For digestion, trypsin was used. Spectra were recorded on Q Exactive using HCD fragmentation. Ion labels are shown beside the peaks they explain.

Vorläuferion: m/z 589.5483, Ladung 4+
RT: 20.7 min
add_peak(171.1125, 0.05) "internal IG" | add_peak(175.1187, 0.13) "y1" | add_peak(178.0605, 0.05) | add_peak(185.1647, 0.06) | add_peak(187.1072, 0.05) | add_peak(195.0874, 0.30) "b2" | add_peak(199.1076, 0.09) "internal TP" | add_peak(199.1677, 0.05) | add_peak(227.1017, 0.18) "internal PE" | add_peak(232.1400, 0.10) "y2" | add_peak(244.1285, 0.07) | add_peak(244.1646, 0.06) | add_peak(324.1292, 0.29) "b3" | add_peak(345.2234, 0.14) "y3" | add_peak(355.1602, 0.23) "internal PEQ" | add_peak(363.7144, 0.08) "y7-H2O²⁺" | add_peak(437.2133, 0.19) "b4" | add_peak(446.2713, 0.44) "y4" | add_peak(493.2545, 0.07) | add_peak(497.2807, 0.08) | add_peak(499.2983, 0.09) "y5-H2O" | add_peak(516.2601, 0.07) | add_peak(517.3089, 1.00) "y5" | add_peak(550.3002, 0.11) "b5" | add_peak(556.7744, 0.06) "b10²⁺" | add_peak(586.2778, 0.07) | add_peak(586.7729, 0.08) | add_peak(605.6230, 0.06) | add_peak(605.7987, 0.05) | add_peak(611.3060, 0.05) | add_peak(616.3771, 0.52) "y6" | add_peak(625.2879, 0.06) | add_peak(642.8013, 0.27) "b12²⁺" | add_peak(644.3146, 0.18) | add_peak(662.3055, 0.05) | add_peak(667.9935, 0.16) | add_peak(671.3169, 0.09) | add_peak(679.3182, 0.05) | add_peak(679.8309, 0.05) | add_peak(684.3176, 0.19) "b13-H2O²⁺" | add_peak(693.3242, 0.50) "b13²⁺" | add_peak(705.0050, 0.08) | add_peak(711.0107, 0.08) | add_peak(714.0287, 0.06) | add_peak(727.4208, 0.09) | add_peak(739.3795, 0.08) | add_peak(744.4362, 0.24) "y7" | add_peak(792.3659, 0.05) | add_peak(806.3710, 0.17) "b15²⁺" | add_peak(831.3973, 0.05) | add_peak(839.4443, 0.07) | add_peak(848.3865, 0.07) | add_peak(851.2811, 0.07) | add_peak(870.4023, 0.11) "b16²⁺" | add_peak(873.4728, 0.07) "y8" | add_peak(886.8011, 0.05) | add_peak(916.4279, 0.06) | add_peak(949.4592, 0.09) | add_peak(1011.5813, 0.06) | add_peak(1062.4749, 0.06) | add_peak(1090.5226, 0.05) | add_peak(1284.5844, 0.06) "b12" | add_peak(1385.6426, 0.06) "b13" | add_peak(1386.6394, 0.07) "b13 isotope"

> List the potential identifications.
GHEIIGDRAYGDTPEQVATLGR, probability 99%

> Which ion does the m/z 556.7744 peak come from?
At m/z 556.7744 the ion is b10²⁺, which denotes the first 10 residues (GHEIIGDRAY), charge 2+.

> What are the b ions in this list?
b2, b3, b4, b5, b10, b12, b13, b15 and b16.